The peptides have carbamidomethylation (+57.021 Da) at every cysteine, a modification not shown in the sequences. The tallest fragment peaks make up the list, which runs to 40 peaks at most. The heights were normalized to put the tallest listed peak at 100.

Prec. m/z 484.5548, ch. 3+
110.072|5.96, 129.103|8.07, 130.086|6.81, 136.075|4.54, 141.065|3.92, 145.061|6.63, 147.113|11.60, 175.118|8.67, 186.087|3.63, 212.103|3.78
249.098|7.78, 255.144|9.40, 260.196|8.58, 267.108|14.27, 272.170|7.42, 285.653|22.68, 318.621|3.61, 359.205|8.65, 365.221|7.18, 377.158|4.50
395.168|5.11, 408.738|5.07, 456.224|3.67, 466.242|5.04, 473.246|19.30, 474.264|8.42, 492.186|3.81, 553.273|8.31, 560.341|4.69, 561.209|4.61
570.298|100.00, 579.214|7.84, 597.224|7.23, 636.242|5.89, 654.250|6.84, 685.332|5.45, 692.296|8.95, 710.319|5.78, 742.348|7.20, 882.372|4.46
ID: no peptide assigned
Observed mass: 1450.643 Da

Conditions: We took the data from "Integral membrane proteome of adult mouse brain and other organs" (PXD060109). Material from Mus musculus was analysed. The sample: genotype: wild type; material: lung; extract: integral membrane fraction (carbonate-extracted); time: adult. Protein digestion was performed with trypsin.